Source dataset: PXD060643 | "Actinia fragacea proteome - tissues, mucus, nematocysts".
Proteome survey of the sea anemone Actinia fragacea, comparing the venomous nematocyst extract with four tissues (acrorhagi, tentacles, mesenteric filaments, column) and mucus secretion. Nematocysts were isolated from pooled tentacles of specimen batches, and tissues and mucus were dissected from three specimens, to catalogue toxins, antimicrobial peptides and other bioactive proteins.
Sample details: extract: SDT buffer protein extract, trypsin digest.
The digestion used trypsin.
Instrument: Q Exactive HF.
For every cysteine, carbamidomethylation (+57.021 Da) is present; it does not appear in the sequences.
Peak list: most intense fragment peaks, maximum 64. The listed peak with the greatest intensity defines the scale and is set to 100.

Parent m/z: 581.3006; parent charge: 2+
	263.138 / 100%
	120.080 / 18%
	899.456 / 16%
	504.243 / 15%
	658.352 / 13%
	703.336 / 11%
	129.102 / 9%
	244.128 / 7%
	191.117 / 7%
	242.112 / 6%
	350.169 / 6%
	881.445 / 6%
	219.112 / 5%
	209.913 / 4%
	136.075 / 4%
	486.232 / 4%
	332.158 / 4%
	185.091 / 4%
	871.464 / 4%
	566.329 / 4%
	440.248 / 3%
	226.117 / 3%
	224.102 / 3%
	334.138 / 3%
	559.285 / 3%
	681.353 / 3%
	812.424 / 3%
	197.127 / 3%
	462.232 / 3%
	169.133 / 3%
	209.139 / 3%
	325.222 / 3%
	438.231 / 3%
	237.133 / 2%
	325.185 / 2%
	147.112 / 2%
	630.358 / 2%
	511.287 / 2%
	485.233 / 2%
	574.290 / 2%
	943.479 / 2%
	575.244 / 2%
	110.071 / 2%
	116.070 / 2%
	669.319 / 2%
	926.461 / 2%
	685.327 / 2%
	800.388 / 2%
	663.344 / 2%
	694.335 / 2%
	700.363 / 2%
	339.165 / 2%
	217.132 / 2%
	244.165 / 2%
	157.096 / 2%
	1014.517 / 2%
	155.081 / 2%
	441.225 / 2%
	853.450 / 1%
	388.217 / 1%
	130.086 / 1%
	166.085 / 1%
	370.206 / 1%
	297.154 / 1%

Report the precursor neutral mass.
With 1.00728 as the proton mass, (m/z − 1.00728) × 2 = 1160.587 Da.

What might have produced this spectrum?
1) FADKPVPGSPF, secure, 99%

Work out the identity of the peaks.
120.08 = imm(F); 155.08 = int PG; 157.10 = int SP-CO; 166.09 = y1; 169.13 = int PV-CO; 185.09 = int SP; 191.12 = a2; 197.13 = int PV; 219.11 = b2; 224.10 = int PGS-H2O; 242.11 = int PGS; 244.13 = int DK; 263.14 = y2; 325.22 = int KPV; 332.16 = y3-H2O; 334.14 = b3; 339.17 = int PGSP; 350.17 = y3; 438.23 = int PVPGS; 440.25 = int DKPV; 441.23 = b9-H2O^2; 462.23 = b4; 486.23 = y5-H2O; 504.24 = y5; 559.29 = b5; 630.36 = a6; 658.35 = b6; 700.36 = y7; 812.42 = b8; 871.46 = a9; 881.45 = b9-H2O; 899.46 = b9; 926.46 = y9-NH3; 943.48 = y9; 1014.52 = y10

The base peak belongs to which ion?
The peak at m/z 263.138 is y2: the last 2 residues (PF), charge 1+.

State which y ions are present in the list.
y1, y2, y3, y5, y7, y9 and y10.